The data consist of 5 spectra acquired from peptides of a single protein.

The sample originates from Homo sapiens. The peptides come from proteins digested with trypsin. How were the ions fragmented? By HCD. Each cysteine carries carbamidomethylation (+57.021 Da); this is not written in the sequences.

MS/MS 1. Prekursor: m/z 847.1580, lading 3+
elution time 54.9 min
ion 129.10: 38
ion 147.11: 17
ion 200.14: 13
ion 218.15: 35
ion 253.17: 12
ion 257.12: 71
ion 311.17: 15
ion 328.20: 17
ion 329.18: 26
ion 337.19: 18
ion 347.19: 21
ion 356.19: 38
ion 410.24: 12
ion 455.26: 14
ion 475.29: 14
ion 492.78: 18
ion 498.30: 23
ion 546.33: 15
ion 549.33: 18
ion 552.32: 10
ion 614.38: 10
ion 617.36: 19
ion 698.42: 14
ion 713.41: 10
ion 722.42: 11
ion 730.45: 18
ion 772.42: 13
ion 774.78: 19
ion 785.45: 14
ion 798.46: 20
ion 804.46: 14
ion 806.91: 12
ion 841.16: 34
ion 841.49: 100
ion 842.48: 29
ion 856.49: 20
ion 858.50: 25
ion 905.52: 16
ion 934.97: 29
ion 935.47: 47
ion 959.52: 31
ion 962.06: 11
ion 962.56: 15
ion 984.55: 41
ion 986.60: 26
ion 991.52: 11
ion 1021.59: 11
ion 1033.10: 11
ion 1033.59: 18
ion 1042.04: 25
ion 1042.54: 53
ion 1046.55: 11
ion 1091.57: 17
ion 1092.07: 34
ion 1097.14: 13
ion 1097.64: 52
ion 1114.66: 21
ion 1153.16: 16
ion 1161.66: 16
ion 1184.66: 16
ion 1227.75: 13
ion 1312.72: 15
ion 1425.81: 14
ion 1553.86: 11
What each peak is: 129.10 (y1-H2O+), 147.11 (y1+), 200.14 (y2-H2O+), 218.15 (y2+), 253.17 (b2-NH3+), 329.18 (y3-H2O+), 347.19 (y3+), 475.29 (y4+), 492.78 (b9++), 498.30 (b4+), 546.33 (y5+), 549.33 (b10++), 614.38 (y11++), 617.36 (y6+), 698.42 (b6+), 713.41 (b13++), 730.45 (y7+), 785.45 (b7+), 841.16 (precursor-H2O+++), 841.49 (b15++), 856.49 (b8+), 858.50 (y8+), 905.52 (b16++), 962.06 (b17++), 962.56 (b17++ isotope), 984.55 (b9+), 986.60 (y9+), 1021.59 (y19++), 1033.10 (b19++), 1033.59 (b19++ isotope), 1097.14 (b20++), 1097.64 (b10+), 1114.66 (y10+), 1153.16 (b21-NH3++), 1161.66 (b21++), 1184.66 (b11+), 1227.75 (y11+), 1312.72 (b12+), 1425.81 (b13+), 1553.86 (b14+)
Best hit: IRIDSLSAQLSQLQKQLAAKEAK 99%

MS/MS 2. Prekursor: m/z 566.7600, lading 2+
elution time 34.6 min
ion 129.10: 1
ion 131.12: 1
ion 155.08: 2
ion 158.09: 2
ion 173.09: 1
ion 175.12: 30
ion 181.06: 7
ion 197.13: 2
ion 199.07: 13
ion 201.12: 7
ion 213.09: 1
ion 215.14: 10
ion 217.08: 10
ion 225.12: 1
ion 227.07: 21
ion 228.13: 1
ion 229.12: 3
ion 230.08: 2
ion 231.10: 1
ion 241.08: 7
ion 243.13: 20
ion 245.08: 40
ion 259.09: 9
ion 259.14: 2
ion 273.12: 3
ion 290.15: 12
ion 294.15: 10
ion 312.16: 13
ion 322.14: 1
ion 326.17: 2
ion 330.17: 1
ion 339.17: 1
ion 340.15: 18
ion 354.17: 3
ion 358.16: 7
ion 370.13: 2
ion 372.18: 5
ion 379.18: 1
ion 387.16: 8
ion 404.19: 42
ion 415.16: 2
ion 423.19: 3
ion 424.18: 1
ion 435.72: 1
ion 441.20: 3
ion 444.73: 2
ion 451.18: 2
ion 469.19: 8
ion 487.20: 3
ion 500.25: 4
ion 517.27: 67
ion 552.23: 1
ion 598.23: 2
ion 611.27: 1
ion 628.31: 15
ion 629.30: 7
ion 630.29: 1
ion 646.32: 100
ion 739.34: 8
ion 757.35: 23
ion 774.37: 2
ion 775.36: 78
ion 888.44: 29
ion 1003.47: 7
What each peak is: 158.09 (y1-NH3+), 175.12 (y1+), 201.12 (DL-CO internal), 215.14 (LQ[+0.9840]-CO internal), 217.08 (a2+), 227.07 (b2-H2O+), 228.13 (LN internal), 229.12 (DL internal), 230.08 (ND internal), 231.10 (Q[+0.9840]E-CO internal), 241.08 (Q[+0.9840]E-H2O internal), 243.13 (LQ[+0.9840] internal), 245.08 (b2+), 259.09 (Q[+0.9840]E internal), 259.14 (y4++), 273.12 (y2-NH3+), 290.15 (y2+), 330.17 (a3+), 340.15 (b3-H2O+), 354.17 (LQ[+0.9840]E-H2O internal), 358.16 (b3+), 372.18 (LQ[+0.9840]E internal), 379.18 (y6-H2O++), 387.16 (y3-NH3+), 404.19 (y3+), 435.72 (y7-H2O++), 444.73 (y7++), 469.19 (b4-H2O+), 487.20 (b4+), 500.25 (y4-NH3+), 517.27 (y4+), 598.23 (b5-H2O+), 628.31 (y5-H2O+), 646.32 (y5+), 757.35 (y6-H2O+), 775.36 (y6+), 888.44 (y7+), 1003.47 (y8+)
Best hit: EDLQ[+0.9840]ELNDR 99%

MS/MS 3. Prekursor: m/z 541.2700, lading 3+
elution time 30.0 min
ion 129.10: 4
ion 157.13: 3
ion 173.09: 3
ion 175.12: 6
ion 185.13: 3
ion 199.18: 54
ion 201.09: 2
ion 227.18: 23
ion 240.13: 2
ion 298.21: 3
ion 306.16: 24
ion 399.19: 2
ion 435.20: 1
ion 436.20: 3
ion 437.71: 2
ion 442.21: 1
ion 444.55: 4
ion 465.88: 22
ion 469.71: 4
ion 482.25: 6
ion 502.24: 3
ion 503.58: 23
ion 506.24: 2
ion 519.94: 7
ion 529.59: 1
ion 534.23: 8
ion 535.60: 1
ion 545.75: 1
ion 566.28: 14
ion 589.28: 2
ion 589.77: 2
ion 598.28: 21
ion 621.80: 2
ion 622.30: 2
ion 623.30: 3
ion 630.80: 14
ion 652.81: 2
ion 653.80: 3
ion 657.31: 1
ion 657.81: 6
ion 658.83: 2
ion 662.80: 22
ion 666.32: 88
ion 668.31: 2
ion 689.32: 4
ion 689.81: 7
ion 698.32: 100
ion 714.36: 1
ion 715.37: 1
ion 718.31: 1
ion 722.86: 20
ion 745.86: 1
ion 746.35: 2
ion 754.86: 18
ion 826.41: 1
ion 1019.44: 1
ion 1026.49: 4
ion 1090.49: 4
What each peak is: 157.13 (LA-CO internal), 173.09 (AE-CO internal), 175.12 (y1+), 185.13 (LA internal), 199.18 (a2+), 201.09 (AE internal), 227.18 (b2+), 298.21 (b3+), 306.16 (y2+), 435.20 (y3+), 437.71 (y7-CH4SO++), 442.21 (y10+++), 465.88 (y11+++), 469.71 (y7++), 502.24 (y8-CH4SO++), 503.58 (y12+++), 506.24 (y4+), 519.94 (precursor-CH4SO+++), 534.23 (y8++), 566.28 (y9-CH4SO++), 589.28 (y9-H2O++), 589.77 (y9-NH3++), 598.28 (y9++), 630.80 (y10-CH4SO++), 653.80 (y10-H2O++), 658.83 (b11++), 662.80 (y10++), 666.32 (y11-CH4SO++), 689.32 (y11-H2O++), 689.81 (y11-NH3++), 698.32 (y11++), 718.31 (y6-CH4SO+), 722.86 (y12-CH4SO++), 745.86 (y12-H2O++), 746.35 (y12-NH3++), 754.86 (y12++)
Best hit: LLAEKEREM[+15.9949]AEMR 90%

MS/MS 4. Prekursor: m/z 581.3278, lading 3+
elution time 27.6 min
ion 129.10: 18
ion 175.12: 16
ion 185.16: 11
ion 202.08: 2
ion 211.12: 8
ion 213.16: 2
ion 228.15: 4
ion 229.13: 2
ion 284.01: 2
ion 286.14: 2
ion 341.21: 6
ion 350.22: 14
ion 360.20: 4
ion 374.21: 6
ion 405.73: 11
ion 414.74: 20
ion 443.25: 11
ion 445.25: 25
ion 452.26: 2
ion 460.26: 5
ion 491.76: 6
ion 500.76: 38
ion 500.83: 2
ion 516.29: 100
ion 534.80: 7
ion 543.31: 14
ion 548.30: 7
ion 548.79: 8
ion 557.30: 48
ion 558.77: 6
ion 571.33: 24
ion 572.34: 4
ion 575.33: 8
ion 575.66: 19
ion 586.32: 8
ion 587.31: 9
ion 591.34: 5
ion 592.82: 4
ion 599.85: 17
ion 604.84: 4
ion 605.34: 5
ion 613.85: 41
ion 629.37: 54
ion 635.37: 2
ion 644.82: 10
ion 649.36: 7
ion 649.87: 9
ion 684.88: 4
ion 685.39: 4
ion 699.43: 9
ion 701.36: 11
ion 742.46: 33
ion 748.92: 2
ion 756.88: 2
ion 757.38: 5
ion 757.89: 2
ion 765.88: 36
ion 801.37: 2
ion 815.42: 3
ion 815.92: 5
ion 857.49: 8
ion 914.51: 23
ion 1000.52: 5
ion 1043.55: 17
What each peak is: 175.12 (y1+), 211.12 (b2-NH3+), 228.15 (b2+), 229.13 (y2-NH3+), 286.14 (GDL internal), 341.21 (b6-H2O++), 350.22 (b6++), 374.21 (y3+), 405.73 (b7-H2O++), 414.74 (b7++), 443.25 (b8++), 445.25 (y4+), 491.76 (b9-H2O++), 500.76 (b9++), 516.29 (y5+), 548.30 (b10-H2O++), 548.79 (b10-NH3++), 557.30 (b10++), 571.33 (b5+), 575.33 (precursor-H2O+++), 575.66 (precursor-NH3+++), 586.32 (y11++), 604.84 (b11-H2O++), 605.34 (b11-H2O++ isotope), 613.85 (b11++), 629.37 (y6+), 649.36 (b12++), 649.87 (b12++ isotope), 684.88 (b13++), 699.43 (b6+), 742.46 (y7+), 748.92 (b14++), 857.49 (y8+), 914.51 (y9+), 1000.52 (b9+), 1043.55 (y10+)
Best hit: ARNTKKEGDLIAAQAR 99%

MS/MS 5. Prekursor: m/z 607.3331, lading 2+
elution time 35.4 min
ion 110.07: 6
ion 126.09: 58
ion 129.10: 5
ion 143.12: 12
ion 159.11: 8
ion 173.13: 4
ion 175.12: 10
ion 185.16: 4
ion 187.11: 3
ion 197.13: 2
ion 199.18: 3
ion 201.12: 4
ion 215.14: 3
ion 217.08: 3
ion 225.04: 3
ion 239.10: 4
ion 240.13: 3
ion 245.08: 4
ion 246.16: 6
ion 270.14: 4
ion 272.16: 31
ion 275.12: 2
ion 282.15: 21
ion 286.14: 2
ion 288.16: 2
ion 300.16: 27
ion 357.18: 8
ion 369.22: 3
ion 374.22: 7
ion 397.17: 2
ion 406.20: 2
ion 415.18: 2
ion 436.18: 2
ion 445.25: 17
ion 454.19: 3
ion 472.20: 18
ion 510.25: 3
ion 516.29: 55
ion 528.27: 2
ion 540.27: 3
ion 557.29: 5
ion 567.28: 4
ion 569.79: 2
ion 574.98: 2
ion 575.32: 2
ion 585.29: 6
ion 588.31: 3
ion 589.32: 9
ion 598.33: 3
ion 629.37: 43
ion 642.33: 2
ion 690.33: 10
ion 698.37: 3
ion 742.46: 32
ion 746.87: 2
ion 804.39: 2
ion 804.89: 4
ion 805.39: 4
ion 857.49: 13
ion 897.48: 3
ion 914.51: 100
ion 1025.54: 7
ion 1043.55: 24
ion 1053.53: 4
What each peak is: 143.12 (a1+), 175.12 (y1+), 246.16 (y2+), 272.16 (a2+), 282.15 (b2-H2O+), 286.14 (GDL internal), 300.16 (b2+), 357.18 (b3+), 374.22 (y3+), 415.18 (EGDL internal), 445.25 (y4+), 454.19 (b4-H2O+), 472.20 (b4+), 516.29 (y5+), 557.29 (a5+), 567.28 (b5-H2O+), 585.29 (b5+), 598.33 (precursor-H2O++), 629.37 (y6+), 698.37 (b6+), 742.46 (y7+), 857.49 (y8+), 897.48 (y9-NH3+), 914.51 (y9+), 1025.54 (y10-H2O+), 1043.55 (y10+)
Best hit: [+42.0106]-KEGDLIAAQAR 95%

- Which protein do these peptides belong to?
  Prelamin-A/C (LMNA, P02545).

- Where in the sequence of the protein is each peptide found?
  EDLQELNDR (33-41), ARNTKKEGDLIAAQAR (118-133), KEGDLIAAQAR (123-133), IRIDSLSAQLSQLQKQLAAKEAK (297-319), LLAEKEREMAEMR (337-349).

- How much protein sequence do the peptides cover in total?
  The protein has 664 residues and they cover 61 of them (9%).